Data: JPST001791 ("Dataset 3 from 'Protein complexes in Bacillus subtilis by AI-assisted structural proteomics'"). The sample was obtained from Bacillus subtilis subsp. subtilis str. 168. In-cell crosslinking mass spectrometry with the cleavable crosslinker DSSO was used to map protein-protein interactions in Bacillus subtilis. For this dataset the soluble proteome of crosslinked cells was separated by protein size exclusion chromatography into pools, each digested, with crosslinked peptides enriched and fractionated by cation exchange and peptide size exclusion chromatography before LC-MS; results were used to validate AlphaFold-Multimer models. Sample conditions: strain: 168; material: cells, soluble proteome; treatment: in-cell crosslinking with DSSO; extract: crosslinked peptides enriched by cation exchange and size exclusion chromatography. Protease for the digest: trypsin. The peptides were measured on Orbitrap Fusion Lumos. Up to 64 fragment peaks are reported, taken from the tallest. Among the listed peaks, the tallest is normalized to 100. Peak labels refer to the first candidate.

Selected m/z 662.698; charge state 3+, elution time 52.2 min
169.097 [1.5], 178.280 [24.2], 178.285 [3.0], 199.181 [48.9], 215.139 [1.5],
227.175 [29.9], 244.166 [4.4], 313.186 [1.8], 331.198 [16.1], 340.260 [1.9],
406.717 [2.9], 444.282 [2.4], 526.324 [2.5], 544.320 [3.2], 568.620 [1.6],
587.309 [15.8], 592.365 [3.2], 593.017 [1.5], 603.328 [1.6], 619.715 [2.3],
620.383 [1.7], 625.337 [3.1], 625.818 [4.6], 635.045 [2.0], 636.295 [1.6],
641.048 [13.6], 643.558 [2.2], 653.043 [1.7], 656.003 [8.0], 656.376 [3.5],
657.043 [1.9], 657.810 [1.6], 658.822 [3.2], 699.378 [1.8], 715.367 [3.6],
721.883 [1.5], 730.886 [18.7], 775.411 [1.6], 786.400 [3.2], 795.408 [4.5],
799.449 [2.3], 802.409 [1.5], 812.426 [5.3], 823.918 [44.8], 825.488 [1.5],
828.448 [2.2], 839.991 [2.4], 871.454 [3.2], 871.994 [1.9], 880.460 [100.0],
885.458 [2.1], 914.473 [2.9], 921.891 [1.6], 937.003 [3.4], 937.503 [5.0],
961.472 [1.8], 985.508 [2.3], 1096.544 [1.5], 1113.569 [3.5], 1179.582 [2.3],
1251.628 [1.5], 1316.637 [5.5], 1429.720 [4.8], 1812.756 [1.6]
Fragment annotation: 199.181 -> a2, 227.175 -> b2, 313.186 -> y3-H2O, 331.198 -> y3, 340.260 -> b3, 444.282 -> y4, 526.324 -> b5, 587.309 -> y16^3+, 625.818 -> y11^2+, 721.883 -> y13-H2O^2+, 730.886 -> y13^2+, 786.400 -> y14-H2O^2+, 795.408 -> y14^2+, 799.449 -> y7, 823.918 -> y15^2+, 828.448 -> b15^2+, 871.454 -> y16-H2O^2+, 880.460 -> y16^2+, 914.473 -> y8, 937.003 -> y17^2+, 937.503 -> y17^2+ 13C, 985.508 -> y9, 1096.544 -> y10-NH3, 1113.569 -> y10
Leading candidate: LIIGEPLHQADFAHLPSK - 0.99
Mods: none
Chemical formula: C92H144N24O25
Calculated monoisotopic mass: 1985.0734 Da
Share of listed intensity explained: 70%
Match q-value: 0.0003
Protein's organism: Bacillus subtilis
Precursor neutral mass: 1985.072 Da